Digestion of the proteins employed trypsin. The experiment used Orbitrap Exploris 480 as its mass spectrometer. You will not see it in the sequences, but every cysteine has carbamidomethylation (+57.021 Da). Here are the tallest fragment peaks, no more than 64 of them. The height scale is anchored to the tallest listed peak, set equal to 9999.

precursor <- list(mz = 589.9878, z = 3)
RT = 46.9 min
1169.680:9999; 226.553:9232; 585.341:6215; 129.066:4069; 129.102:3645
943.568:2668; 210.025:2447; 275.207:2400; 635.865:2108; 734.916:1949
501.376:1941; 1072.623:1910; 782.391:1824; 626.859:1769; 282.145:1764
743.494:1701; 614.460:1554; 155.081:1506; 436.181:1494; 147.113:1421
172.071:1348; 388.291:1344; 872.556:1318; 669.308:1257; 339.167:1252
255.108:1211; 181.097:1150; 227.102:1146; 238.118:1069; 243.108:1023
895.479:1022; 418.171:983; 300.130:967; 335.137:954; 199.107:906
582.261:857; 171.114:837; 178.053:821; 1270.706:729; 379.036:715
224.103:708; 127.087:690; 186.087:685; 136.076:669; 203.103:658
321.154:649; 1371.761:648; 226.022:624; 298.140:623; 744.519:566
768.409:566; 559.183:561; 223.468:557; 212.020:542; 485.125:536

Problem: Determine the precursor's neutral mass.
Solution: 1766.942 Da, from (m/z − 1.00728) × 3.

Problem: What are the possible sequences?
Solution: {"GANGPTTPEAEEILIKK": 0.99}

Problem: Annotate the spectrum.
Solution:
mz,ion
127.087,internal GP-28
129.066,b2
129.102,y1-18
147.113,y1
155.081,internal GP
171.114,internal PT-28
172.071,internal NG
181.097,internal PT-18
186.087,internal AN
199.107,internal PT
203.103,internal TT
227.102,internal PE
243.108,b3
275.207,y2
298.140,internal PEA
300.130,b4
388.291,y3
501.376,y4
585.341,y10^2+
614.460,y5
626.859,y11-18^2+
635.865,y11^2+
669.308,internal PEAEEI
734.916,y13^2+
743.494,y6
1072.623,y9
1169.680,y10
1371.761,y12

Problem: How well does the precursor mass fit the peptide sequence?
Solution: Using the theoretical m/z of 589.9878, one obtains an error of +0.1 ppm.

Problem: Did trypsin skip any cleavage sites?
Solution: Missed cleavage count: 1; located after K16.

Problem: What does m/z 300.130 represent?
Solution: The ion b4 accounts for m/z 300.130: the first 4 residues (GANG), charge 1+.

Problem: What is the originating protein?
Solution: Glutamate dehydrogenase (JM64_09540, A0A172T580, Fervidobacterium pennivorans), residues 325 to 341 (not unique: other genes encoding it, 2).